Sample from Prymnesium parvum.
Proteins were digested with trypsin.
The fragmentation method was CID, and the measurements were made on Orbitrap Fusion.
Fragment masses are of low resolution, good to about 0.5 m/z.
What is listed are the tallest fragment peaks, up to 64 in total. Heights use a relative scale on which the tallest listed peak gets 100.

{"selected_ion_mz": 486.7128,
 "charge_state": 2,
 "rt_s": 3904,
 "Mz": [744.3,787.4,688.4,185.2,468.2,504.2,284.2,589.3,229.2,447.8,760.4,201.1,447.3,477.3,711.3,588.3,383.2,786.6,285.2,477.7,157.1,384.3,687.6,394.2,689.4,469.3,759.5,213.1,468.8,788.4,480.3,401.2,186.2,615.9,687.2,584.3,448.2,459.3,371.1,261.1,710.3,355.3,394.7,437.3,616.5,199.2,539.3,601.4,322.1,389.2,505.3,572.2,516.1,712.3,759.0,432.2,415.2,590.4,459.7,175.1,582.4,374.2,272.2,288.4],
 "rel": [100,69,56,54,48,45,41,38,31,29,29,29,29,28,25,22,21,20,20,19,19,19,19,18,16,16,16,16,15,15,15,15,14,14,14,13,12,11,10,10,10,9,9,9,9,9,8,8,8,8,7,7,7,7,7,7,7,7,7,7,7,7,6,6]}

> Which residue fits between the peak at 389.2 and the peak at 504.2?
The observed gap, 115.0, agrees with the residue mass of aspartate (D), 115.0.

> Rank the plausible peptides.
VEC[+57.0215]DFFR
ID confidence: 0.99

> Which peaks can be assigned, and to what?
y5 744.3, b4 504.2, b2 229.2, a2 201.1, p-H2O++ 477.7, y1-H2O 157.1, y4 584.3, b3-H2O 371.1, y6++ 437.3, y2 322.1, b3 389.2, b4 13C 505.3, y1 175.1

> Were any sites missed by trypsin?
Zero.

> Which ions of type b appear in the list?
b2, b3 and b4.